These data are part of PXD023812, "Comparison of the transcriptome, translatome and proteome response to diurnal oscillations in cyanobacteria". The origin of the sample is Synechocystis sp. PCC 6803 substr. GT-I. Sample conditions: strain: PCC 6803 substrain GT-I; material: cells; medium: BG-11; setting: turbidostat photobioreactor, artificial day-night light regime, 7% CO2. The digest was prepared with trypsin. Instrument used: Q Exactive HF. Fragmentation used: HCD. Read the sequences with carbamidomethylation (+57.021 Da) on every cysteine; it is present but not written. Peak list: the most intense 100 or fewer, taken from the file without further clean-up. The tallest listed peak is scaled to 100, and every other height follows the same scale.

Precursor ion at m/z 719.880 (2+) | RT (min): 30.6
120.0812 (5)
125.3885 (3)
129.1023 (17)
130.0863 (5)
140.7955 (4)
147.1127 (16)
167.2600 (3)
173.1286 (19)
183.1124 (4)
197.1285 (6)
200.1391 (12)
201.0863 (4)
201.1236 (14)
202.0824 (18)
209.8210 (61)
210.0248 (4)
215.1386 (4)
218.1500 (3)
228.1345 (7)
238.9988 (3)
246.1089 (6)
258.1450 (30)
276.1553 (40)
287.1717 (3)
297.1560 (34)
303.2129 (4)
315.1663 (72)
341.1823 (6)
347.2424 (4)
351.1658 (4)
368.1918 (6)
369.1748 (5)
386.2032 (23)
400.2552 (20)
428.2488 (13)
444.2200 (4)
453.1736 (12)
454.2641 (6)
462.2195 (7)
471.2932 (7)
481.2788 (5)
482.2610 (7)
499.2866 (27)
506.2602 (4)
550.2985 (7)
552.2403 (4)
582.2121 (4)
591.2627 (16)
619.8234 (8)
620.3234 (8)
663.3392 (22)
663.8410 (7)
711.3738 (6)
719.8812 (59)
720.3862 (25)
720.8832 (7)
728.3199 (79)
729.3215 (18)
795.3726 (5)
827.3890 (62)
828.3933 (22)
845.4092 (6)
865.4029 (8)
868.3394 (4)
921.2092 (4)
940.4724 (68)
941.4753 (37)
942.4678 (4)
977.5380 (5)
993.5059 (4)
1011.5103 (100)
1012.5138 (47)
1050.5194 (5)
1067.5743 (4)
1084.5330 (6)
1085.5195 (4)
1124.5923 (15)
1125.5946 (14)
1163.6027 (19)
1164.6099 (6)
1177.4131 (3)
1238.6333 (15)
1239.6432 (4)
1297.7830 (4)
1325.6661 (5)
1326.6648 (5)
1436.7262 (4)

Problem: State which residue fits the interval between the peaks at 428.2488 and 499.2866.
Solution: Measured gap 71.0378 versus residue mass 71.0371: a match to alanine (A).

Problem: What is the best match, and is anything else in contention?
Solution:
  LSNLALVHEADEK (confident)

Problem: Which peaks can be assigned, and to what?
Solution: 147.1127 = y1 +K, 276.1553 = y2 +E, 462.2195 = y4 +AD, 591.2627 = y5 +E, 728.3199 = y6 +H, 827.3890 = y7 +V, 940.4724 = y8 +L, 1011.5103 = y9 +A, 506.2602 = y9(2+), 1124.5923 = y10 +L, 1238.6333 = y11 +N, 619.8234 = y11(2+), 1325.6661 = y12 +S, 663.3392 = y12(2+), 201.1236 = b2 +LS, 315.1663 = b3 +N, 428.2488 = b4 +L, 499.2866 = b5 +A, 977.5380 = b9, 1163.6027 = b11 +AD, 129.1023 = y1-H2O, 130.0863 = y1-NH3, 258.1450 = y2-H2O, 993.5059 = y9-H2O, 183.1124 = b2-H2O, 297.1560 = b3-H2O, 481.2788 = b5-H2O, 482.2610 = b5-NH3, 173.1286 = a2, 287.1717 = a3, 400.2552 = a4, 471.2932 = a5, 711.3738 = p-NH3(2+), 719.8812 = p(2+), 200.1391 = int(NL-CO), 201.0863 = int(EA), 202.0824 = int(SN), 228.1345 = int(NL), 386.2032 = int(SNLA), 453.1736 = int(HEAD), 620.3234 = y11(2+)+i, 663.8410 = y12(2+)+i, 720.3862 = p(2+)+i, 720.8832 = p(2+)+2i, 729.3215 = y6+i, 828.3933 = y7+i, 941.4753 = y8+i, 1012.5138 = y9+i, 1125.5946 = y10+i, 1164.6099 = b11+i, 1239.6432 = y11+i, 1326.6648 = y12+i

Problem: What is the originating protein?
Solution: Large ribosomal subunit protein bL35 (rpmI, P48959), residues 46 to 58.

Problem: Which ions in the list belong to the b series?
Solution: b2, b3, b4, b5, b9 and b11.

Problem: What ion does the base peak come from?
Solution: m/z: 1011.5103 | Ion: y9 | Description: the last 9 residues (ALVHEADEK), charge 1+

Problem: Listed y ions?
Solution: y1, y2, y4, y5, y6, y7, y8, y9, y10, y11 and y12.